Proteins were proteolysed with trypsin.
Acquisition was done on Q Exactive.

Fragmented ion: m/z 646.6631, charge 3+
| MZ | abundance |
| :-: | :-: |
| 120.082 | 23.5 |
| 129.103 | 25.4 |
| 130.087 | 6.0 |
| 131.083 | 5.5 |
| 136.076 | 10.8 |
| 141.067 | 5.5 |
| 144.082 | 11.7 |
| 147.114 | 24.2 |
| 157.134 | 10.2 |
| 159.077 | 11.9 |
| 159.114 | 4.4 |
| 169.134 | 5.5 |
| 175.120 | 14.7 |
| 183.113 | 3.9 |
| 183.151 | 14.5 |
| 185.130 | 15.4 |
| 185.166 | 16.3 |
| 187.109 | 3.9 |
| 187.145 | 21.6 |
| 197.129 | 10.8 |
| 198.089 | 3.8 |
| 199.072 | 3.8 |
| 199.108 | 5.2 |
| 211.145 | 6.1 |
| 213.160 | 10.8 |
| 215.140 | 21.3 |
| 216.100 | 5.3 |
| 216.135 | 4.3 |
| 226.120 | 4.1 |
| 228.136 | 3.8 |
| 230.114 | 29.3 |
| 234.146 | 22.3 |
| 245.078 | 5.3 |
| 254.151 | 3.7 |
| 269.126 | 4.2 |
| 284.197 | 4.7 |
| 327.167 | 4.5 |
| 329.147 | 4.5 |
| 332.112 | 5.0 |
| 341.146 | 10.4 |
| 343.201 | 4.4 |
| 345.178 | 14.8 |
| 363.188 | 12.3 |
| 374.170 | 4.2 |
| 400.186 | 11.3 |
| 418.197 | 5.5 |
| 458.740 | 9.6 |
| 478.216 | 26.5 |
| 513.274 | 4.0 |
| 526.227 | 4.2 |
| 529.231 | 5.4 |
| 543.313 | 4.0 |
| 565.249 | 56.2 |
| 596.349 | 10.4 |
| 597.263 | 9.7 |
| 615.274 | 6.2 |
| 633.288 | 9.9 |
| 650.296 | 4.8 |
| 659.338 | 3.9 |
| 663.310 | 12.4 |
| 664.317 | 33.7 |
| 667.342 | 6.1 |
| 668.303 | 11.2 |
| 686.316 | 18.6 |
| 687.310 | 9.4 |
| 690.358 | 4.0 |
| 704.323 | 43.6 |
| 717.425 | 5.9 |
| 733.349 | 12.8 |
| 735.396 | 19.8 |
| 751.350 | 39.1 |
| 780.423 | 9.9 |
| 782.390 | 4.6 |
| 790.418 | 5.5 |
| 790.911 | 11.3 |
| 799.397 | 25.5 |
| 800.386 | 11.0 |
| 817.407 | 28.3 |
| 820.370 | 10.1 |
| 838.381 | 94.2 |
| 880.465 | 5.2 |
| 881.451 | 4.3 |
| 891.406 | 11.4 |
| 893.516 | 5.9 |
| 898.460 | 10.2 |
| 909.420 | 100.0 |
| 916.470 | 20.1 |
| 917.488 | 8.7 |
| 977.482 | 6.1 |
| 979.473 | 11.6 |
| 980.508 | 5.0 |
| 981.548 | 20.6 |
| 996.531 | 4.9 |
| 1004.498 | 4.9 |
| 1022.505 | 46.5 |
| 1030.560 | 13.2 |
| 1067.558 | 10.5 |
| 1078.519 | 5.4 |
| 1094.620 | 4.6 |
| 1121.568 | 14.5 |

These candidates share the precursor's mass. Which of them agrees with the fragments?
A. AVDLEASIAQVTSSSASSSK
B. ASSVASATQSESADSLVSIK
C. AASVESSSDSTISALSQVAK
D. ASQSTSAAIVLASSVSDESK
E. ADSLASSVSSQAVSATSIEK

ASQSTSAAIVLASSVSDESK, candidate D.

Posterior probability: 0.99
Fragment ions: 147.114 [y1], 234.146 [y2], 363.188 [y3], 478.216 [y4], 565.249 [y5], 664.317 [y6], 751.350 [y7], 838.381 [y8], 909.420 [y9], 1022.505 [y10], 1121.568 [y11], 159.077 [b2], 374.170 [b4], 633.288 [b7], 704.323 [b8], 817.407 [b9], 916.470 [b10], 129.103 [y1-H2O], 130.087 [y1-NH3], 216.135 [y2-H2O], 345.178 [y3-H2O], 820.370 [y8-H2O], 891.406 [y9-H2O], 1004.498 [y10-H2O], 881.451 [y18-H2O^2], 141.067 [b2-H2O], 269.126 [b3-H2O], 615.274 [b7-H2O], 686.316 [b8-H2O], 799.397 [b9-H2O], 800.386 [b9-NH3], 898.460 [b10-H2O], 131.083 [a2], 157.134 [int. AI-CO], 159.114 [int. SV-CO], 185.130 [int. AI], 185.166 [int. IV-CO], 187.109 [int. SV], 198.089 [int. SQ-H2O], 213.160 [int. IV], 216.100 [int. SQ], 230.114 [int. SAA], 245.078 [int. DE], 284.197 [int. AIV], 332.112 [int. SDE], 343.201 [int. SAAI]